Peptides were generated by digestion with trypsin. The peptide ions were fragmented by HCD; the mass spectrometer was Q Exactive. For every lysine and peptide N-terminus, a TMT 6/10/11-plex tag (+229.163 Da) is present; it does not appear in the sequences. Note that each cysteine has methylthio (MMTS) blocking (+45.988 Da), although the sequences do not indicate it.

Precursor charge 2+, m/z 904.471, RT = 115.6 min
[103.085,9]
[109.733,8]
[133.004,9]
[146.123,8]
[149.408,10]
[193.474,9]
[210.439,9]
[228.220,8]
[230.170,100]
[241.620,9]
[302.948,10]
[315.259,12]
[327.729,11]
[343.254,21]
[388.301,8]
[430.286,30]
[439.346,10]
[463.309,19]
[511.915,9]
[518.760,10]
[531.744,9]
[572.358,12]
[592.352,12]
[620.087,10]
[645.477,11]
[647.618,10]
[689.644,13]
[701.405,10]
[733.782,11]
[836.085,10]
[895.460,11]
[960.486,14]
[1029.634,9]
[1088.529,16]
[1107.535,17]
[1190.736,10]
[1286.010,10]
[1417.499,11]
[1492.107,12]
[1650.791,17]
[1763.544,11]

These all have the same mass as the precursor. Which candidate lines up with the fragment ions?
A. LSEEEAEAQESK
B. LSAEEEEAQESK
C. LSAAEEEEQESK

C
Compare the matched b and y ions: 5 for A, 5 for B and 8 for C.

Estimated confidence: 99%
Assignments:
m/z 463.309: y2
m/z 592.352: y3
m/z 1107.535: y7
m/z 343.254: b1
m/z 430.286: b2
m/z 572.358: b4
m/z 701.405: b5
m/z 1088.529: b8
m/z 960.486: y6-H2O
m/z 315.259: a1
m/z 895.460: p-H2O^2+
m/z 230.170: tag ion